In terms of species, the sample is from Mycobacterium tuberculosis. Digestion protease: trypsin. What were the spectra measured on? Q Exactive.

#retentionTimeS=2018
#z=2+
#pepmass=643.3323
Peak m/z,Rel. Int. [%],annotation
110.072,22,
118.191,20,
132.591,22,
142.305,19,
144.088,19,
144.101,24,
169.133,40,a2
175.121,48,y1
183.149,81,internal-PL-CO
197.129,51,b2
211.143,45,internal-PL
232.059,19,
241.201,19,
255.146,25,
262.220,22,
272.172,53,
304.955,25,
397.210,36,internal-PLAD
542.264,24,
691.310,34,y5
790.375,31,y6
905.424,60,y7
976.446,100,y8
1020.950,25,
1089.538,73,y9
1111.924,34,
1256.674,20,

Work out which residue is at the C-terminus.
Residue: arginine (R).

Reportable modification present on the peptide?
Yes. The peptide carries the following: carbamidomethylation on C10.

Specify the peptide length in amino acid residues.
Its length is 11 residues.

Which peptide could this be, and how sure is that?
  VPLADVEQVC[+57.0215]R (almost certain, 99%)

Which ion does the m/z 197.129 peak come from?
For m/z 197.129, the assignment is b2: the first 2 residues (VP), charge 1+.

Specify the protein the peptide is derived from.
Probable diacyglycerol O-acyltransferase tgs1 (tgs1, P9WKC9), residues 236 to 246.

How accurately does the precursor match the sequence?
From the calculated m/z, 643.3321, an error of +0.3 ppm follows.